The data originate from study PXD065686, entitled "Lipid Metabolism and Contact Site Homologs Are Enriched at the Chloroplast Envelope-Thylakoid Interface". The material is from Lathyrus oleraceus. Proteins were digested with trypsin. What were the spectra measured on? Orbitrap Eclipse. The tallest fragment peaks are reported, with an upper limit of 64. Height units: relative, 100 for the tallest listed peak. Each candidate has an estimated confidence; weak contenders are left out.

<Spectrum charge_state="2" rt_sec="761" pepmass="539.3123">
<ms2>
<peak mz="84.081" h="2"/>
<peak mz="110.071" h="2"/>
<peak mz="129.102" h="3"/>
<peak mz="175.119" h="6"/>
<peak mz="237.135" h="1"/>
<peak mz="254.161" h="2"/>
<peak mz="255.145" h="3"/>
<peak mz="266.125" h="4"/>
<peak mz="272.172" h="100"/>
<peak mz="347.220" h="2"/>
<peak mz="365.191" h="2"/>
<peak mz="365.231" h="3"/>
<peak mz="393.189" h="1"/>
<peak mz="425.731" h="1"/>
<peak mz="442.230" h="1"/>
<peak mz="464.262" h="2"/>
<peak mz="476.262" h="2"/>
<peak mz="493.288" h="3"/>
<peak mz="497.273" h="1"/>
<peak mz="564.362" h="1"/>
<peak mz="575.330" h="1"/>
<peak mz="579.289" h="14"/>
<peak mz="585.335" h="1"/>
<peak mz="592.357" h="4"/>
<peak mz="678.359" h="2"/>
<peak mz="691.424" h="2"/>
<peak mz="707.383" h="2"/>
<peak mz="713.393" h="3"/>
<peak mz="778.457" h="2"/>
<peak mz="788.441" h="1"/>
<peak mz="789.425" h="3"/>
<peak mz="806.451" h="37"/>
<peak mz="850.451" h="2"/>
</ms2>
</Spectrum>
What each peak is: 175.119: y1 | 272.172: y2 | 585.335: y5 | 713.393: y6 | 850.451: y7 | 425.731: y7^2 | 365.231: b3 | 493.288: b4 | 592.357: b5 | 691.424: b6 | 806.451: b7 | 254.161: y2-H2O | 255.145: y2-NH3 | 347.220: b3-H2O | 476.262: b4-NH3 | 575.330: b5-NH3 | 788.441: b7-H2O | 789.425: b7-NH3 | 564.362: a5 | 778.457: a7 | 237.135: int(VH) | 266.125: int(HQ) | 365.191: int(VHQ) | 442.230: int(QVVD) | 464.262: int(VHQV) | 84.081: K-NH3 immonium | 110.071: H immonium
Possible peptides:
* KVHQVVDPR | 99%
Mods: none; Formula: C47H80N16O13; Mass error: +0.9 ppm; Share of listed intensity explained: 90%; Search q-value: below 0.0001; Source protein: Thioredoxin-like protein HCF164, chloroplastic (KIW84_024809, A0A9D4YHQ4); Protein positions: 249-257; Taxon: Pisum sativum; Precursor neutral mass: 1076.610 Da; Residues the ladder does not order: K1-V2